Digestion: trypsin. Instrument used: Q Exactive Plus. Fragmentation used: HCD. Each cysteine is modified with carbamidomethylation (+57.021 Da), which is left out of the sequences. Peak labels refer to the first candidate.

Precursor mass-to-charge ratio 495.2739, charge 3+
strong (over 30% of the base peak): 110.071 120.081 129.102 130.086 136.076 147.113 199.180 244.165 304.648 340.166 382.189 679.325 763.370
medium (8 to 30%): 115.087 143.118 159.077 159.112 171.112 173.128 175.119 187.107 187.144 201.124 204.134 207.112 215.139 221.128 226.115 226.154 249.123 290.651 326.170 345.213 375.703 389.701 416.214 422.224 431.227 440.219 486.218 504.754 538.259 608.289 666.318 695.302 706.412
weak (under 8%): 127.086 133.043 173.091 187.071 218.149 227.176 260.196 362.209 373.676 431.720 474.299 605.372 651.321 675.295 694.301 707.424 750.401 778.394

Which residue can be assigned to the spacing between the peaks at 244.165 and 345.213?
With a residue mass of 101.048, threonine (T) matches the gap of 101.048.

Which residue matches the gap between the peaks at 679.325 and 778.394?
The gap comes to 99.069. The residue that fits is valine (V), residue mass 99.068.

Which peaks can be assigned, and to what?
147.113	y1 +K
244.165	y2 +P
345.213	y3 +T
706.412	y6 +TFL
422.224	b4
608.289	b6 +GE
304.648	b6++
679.325	b7 +A
340.166	b7++
778.394	b8 +V
389.701	b8++
440.219	b9++ +T
129.102	y1-H2O
130.086	y1-NH3
226.154	y2-H2O
504.754	b10-H2O++
750.401	a8
362.209	int TFL
110.071	H immonium
120.081	F immonium

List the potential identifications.
  AGRHGEAVTFLTPK - 99%

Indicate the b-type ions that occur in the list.
b4, b6, b7, b8 and b9.

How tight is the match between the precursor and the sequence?
Computed m/z 495.2720, giving +3.7 ppm error.

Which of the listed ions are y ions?
y1, y2, y3 and y6.